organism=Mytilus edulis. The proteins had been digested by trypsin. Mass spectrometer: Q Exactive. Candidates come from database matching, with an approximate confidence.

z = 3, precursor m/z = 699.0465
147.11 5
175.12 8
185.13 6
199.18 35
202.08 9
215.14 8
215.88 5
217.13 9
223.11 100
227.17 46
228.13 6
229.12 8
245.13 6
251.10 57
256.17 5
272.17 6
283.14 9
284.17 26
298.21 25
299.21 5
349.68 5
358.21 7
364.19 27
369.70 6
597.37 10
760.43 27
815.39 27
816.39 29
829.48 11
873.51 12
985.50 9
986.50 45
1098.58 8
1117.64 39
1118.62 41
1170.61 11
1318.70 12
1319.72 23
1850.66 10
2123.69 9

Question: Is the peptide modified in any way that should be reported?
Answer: No modifications to list.

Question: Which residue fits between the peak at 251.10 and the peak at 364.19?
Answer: A gap of 113.09 fits leucine or isoleucine (L/I), residue mass 113.08.

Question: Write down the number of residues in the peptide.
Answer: Length: 18 residues.

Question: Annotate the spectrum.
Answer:
147.11: y1 +K
284.17: y2 +H
597.37: y5 +SII
760.43: y6 +Y
873.51: y7 +I
1117.64: y9 +PF
1318.70: y11 +SN
251.10: b2 +SY
364.19: b3 +L
223.11: a2
202.08: internal NS
228.13: internal IN

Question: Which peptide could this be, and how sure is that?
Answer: SYLINSVSNPFIYSIIHK - 0.99
Probably co-isolated: LLAIAVGTDFTFK, charge 2, m/z 698.40; its peaks: b2 227.17, b3 298.21, y7 815.39, y9 985.50, y10 1098.58